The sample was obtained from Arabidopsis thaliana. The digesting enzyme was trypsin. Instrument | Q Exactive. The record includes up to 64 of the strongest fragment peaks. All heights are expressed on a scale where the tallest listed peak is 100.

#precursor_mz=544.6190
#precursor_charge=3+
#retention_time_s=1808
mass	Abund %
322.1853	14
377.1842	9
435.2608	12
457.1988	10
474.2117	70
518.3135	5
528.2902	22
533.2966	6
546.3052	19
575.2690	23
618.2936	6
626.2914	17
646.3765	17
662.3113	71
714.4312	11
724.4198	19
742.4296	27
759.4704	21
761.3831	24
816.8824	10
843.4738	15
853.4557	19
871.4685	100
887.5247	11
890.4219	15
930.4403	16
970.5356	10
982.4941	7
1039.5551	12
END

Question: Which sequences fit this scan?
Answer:
* EFRIPVEVSTPSDR, probability 99%

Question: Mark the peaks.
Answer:
- 322.1853: b5++
- 377.1842: y3
- 457.1988: y4-NH3
- 518.3135: a4
- 528.2902: b4-H2O
- 546.3052: b4
- 575.2690: y5
- 662.3113: y6
- 714.4312: a6
- 724.4198: b6-H2O
- 742.4296: b6
- 761.3831: y7
- 843.4738: a7
- 853.4557: b7-H2O
- 871.4685: b7
- 890.4219: y8
- 970.5356: b8
- 1039.5551: b9-H2O

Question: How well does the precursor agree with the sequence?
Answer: Theoretical m/z = 544.6178, thus error = +2.3 ppm.

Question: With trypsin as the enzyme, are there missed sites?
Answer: Number missed: 1, directly after R3.

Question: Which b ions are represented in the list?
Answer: b4, b5, b6, b7 and b8.